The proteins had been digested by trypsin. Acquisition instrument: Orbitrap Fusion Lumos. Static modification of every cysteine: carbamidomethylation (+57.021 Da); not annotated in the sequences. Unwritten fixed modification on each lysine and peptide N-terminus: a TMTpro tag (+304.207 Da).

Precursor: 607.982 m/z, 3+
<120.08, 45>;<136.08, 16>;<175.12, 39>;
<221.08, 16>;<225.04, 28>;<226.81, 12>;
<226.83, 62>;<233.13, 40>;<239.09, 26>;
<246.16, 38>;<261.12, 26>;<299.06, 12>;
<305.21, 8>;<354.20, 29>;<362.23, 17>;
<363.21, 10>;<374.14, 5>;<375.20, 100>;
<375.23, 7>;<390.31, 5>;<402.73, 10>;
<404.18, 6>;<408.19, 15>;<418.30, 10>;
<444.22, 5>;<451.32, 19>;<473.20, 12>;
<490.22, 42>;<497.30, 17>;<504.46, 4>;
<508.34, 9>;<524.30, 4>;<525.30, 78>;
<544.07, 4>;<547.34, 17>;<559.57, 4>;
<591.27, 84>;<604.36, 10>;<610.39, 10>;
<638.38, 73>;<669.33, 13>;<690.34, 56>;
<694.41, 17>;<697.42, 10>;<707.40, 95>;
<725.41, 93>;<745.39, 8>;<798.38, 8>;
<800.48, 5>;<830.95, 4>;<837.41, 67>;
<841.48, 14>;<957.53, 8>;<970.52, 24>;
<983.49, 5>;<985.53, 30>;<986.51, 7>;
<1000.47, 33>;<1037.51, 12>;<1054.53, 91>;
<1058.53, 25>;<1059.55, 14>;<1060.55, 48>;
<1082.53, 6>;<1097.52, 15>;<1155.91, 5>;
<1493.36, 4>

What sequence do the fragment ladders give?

The neutral mass calculated from the precursor m/z 607.982 and charge 3+ is 1820.924 Da.

y ladder, read from the C-terminal end, beginning with water plus a proton (19.018):
y1 175.12: +156.10 = R
y3 375.20: +200.08 = possibly A + E
y4 490.22: +115.02 = perhaps D
y5 591.27: +101.05 = T
y6 690.34: +99.07 = V
y7 837.41: +147.07 = F
y8 1000.47: +163.06 = Y
y9 1097.52: +97.05 = P
Last y ion to whole peptide (MH+): 724.41 = an unassigned stretch

b ions in order from the N-terminus, measured from a proton (1.007):
b1 362.23: +361.22 = G with the terminal +304.21
b2 525.30: +163.07 = Y
b3 638.38: +113.08 = L/I
b4 725.41: +87.03 = S
b6 985.53: +260.12 = possibly L/I + M(+15.99), or P + Y

What the steps support is GYLSPYFVT{115.02}{200.08}R; they leave the rest open. Read L as L or I.

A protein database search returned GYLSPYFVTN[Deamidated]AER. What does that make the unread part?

115.02 = N[Deamidated] (calculated 115.027)
200.08 = AE (calculated 200.080)
Whole peptide: calculated 1820.927 Da, measured 1820.924.

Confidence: 99%
Assigned peaks: 120.08 imm F, 136.08 imm Y, 175.12 y1, 233.13 internal PY-CO, 261.12 internal PY, 305.21 intact tag, 362.23 b1, 375.20 y3, 408.19 internal PYF, 473.20 y4-NH3, 490.22 y4, 497.30 a2, 525.30 b2, 591.27 y5, 610.39 a3, 638.38 b3, 690.34 y6, 697.42 a4, 707.40 b4-H2O, 725.41 b4, 837.41 y7, 957.53 a6, 985.53 b6, 1000.47 y8, 1097.52 y9